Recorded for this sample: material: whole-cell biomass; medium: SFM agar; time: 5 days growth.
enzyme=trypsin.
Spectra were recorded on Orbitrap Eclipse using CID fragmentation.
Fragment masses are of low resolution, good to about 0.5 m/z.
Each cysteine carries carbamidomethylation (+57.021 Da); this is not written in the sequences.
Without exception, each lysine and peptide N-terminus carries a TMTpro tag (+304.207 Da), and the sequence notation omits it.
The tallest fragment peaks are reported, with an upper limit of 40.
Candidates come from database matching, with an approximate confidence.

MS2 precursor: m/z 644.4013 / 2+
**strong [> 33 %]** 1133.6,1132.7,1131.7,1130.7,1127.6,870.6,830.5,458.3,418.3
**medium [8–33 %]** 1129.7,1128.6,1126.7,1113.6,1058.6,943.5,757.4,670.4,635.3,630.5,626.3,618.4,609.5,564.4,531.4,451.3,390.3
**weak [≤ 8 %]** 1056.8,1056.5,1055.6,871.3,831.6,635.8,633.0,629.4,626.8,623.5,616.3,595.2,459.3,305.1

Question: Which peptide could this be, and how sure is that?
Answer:
1. ILSPDIIGR (confidence 0.99)

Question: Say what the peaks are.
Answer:
* 390.3 = a1
* 418.3 = b1
* 458.3 = y4
* 459.3 = y4 13C
* 531.4 = b2
* 618.4 = b3
* 635.3 = p-H2O 2+
* 670.4 = y6
* 757.4 = y7
* 830.5 = b5
* 831.6 = b5 13C
* 870.6 = y8
* 943.5 = b6
* 1056.5 = b7
* 1113.6 = b8

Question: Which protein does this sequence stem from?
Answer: ABC transport protein BldKB (KY5_5222c, A0A291QEL2), residues 391 to 399.

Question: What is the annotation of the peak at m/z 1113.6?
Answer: m/z 1113.6 is due to b8, that is, the first 8 residues (ILSPDIIG), charge 1+.

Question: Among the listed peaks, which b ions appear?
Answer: b1, b2, b3, b5, b6, b7 and b8.